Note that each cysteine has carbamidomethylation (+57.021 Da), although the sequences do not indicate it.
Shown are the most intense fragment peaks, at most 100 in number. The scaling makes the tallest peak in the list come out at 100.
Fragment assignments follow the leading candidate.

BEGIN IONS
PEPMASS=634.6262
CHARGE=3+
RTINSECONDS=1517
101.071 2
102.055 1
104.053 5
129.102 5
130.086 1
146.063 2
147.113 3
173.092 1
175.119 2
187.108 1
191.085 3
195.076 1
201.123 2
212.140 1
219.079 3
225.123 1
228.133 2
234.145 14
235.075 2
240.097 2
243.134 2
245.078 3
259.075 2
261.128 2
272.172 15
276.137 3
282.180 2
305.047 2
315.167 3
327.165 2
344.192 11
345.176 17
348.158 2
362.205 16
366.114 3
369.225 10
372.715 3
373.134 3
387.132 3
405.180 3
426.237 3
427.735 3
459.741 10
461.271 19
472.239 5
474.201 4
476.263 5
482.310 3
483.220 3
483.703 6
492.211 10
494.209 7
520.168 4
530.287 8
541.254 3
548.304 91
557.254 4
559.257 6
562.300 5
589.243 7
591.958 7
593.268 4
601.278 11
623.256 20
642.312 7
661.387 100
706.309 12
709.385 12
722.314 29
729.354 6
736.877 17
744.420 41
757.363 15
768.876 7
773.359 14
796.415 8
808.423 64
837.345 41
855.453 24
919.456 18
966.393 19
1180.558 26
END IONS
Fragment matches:
m/z 147.113: y1 +K
m/z 234.145: y2 +S
m/z 362.205: y3 +Q
m/z 461.271: y4 +V
m/z 548.304: y5 +S
m/z 661.387: y6 +L
m/z 808.423: y7 +M(ox)
m/z 1180.558: y10 +DEQ
m/z 768.876: y13 2+ +KEV
m/z 219.079: b2 +MS
m/z 366.114: b3 +M(ox)
m/z 494.209: b4 +K
m/z 623.256: b5 +E
m/z 722.314: b6 +V
m/z 837.345: b7 +D
m/z 966.393: b8 +E
m/z 483.703: b8 2+
m/z 129.102: y1-H2O
m/z 130.086: y1-NH3
m/z 344.192: y3-H2O
m/z 345.176: y3-NH3
m/z 173.092: y3-NH3 2+
m/z 530.287: y5-H2O
m/z 744.420: y7-CH4SO
m/z 919.456: y8-NH3
m/z 459.741: y8-H2O 2+
m/z 559.257: b5-CH4SO
m/z 191.085: a2
m/z 187.108: SV internal
m/z 201.123: LS internal
m/z 228.133: VQ internal
m/z 235.075: SM(ox) internal
m/z 245.078: DE internal
m/z 261.128: M(ox)L internal
m/z 276.137: M(ox)K internal
m/z 315.167: SVQ internal
m/z 348.158: M(ox)LS internal
m/z 373.134: DEQ internal
m/z 405.180: M(ox)KE internal
m/z 472.239: KEVD internal
m/z 492.211: SM(ox)KE internal
m/z 520.168: DEQM(ox) internal
m/z 101.071: Q immonium
m/z 102.055: E immonium
m/z 104.053: M immonium
Proposed peptide: MSM(ox)KEVDEQM(ox)LSVQSK - 60%; alternatively M(ox)SMKEVDEQM(ox)LSVQSK - 40%

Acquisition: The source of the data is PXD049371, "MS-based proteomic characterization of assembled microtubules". Sample: Bos taurus. Sample details: material: purified brain tubulin; treatment: none (purified tubulin). The enzyme used for digestion was trypsin. Acquisition was done on Q Exactive HF.